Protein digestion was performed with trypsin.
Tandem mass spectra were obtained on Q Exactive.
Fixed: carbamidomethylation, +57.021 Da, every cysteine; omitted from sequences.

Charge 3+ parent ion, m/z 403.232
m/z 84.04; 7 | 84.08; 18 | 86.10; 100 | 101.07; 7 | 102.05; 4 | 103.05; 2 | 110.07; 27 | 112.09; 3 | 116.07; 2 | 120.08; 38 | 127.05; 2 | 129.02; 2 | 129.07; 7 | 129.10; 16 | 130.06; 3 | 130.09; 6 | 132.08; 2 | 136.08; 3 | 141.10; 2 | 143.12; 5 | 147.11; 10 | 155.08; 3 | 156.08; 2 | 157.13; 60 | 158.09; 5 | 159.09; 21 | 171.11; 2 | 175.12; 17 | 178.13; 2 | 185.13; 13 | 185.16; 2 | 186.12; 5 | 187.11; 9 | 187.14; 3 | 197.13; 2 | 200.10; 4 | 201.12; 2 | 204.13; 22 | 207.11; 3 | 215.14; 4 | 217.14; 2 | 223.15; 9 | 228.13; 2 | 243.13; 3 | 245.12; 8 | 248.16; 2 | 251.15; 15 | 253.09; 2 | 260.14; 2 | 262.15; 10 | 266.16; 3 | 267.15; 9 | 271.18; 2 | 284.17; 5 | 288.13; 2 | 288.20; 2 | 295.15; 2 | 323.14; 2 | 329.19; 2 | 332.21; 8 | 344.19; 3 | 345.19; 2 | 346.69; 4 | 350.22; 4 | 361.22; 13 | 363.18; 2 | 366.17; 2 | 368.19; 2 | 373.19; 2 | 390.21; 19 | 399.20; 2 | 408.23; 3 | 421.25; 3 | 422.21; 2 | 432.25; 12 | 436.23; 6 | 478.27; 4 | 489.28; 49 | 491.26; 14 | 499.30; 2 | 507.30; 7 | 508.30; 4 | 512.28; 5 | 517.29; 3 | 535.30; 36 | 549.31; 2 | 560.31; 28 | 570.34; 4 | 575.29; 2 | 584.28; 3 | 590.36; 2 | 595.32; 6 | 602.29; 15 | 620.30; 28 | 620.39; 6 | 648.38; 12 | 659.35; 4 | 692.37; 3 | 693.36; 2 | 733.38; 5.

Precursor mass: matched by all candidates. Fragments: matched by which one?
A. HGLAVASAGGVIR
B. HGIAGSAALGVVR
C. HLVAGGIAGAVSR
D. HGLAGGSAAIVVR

Option C, HLVAGGIAGAVSR. Count the b and y ions that match: 6 for A, 4 for B, 13 for C and 4 for D.

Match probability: 90%
Matched peaks:
y1 175.12
y2 262.15
y3 361.22
y4 432.25
y5 489.28
y6 560.31
b2 251.15
b3 350.22
b4 421.25
b5 478.27
b6 535.30
b7 648.38
b12++ 517.29
y1-NH3 158.09
y2-NH3 245.12
y3-NH3 344.19
b3-H2O 332.21
a2 223.15
a6 507.30
a7 620.39
int AG-CO 101.07
int AG 129.07
int VA-CO 143.12
int IA-CO 157.13
int VA 171.11
int IA 185.13
int VS 187.11
int AGA 200.10
int VAG 228.13
imm L/I 86.10
imm H 110.07
imm R-NH3 112.09